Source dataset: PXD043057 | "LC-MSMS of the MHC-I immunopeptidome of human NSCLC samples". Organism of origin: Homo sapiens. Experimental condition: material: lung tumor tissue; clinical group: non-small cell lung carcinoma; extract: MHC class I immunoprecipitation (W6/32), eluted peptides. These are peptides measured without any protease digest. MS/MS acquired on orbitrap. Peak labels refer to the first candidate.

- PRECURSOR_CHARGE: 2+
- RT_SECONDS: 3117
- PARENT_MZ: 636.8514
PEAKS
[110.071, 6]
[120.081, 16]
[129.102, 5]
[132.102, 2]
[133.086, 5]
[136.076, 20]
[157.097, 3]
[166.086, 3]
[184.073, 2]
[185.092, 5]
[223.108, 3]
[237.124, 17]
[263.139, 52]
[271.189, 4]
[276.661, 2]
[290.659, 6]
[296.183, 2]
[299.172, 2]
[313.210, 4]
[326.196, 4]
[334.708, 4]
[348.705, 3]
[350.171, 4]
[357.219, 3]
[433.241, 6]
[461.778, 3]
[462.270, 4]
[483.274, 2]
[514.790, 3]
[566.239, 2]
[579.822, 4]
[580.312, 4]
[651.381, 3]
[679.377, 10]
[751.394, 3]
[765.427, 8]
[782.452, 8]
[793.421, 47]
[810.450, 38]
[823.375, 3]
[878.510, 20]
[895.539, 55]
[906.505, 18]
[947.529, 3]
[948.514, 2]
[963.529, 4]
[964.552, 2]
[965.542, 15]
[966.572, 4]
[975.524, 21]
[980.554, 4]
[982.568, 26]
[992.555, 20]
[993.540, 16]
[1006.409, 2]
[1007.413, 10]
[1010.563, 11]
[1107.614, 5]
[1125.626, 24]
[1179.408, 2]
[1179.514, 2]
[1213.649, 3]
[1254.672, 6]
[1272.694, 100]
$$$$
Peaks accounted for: 110.07 -> imm. H, 120.08 -> imm. F, 166.09 -> y1+, 263.14 -> y2+, 296.18 -> b2-NH3+, 313.21 -> b2+, 348.71 -> b5++, 350.17 -> y3+, 433.24 -> b3-NH3+, 462.27 -> b7++, 580.31 -> b4-NH3+, 679.38 -> b5-NH3+, 782.45 -> a6+, 793.42 -> b6-NH3+, 810.45 -> b6+, 906.51 -> b7-NH3+, 982.57 -> a8+, 992.56 -> b8-H2O+, 993.54 -> b8-NH3+, 1010.56 -> b8+, 1107.61 -> b9+, 1272.69 -> precursor+
Top candidate: RRHFVNLSPF
Chance of being right: 0.99
Chemical formula: C59H89N19O13 | Theoretical neutral mass: 1271.6887 Da | Share of listed intensity explained: 57% | Protein: Scavenger receptor cysteine-rich type 1 protein M130 (CD163, Q86VB7) | Residues: 18-27